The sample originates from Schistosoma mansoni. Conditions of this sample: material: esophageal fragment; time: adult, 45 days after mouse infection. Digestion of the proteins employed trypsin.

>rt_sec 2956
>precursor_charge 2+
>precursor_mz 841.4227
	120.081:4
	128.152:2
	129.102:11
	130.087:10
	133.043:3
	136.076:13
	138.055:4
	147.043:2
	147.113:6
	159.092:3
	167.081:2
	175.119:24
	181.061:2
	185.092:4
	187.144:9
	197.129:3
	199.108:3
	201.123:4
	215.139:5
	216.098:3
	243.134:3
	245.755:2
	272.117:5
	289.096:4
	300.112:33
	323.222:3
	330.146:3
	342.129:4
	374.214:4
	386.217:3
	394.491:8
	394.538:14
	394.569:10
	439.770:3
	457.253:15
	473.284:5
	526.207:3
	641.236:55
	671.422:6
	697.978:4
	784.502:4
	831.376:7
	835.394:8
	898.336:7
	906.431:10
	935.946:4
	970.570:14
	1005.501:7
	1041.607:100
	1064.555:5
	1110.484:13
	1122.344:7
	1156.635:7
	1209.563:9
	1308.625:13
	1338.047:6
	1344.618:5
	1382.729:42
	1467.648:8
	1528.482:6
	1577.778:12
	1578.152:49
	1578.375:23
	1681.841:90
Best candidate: C(pyrocam)RPEDAGEIVVVAQR
Estimated probability: 75%
Other possibilities: other (25%)
Precursor neutral mass: 1680.831 Da
Matched peaks: 1041.607 [y(10)], 1681.841 [parent], 641.236 [b(5)], 1382.729 [y(13)], 300.112 [b(2)], 175.119 [y(1)], 970.570 [y(9)], 1308.625 [b(12)], 1110.484 [b(10)], 1209.563 [b(11)], 1156.635 [y(11)], 898.336 [b(8)], 671.422 [y(6)], 272.117 [a(2)], 215.139 [EI-CO internal], 473.284 [y(4)], 374.214 [y(3)], 784.502 [y(7)], 342.129 [PED internal], 526.207 [b(4)], 243.134 [EI internal]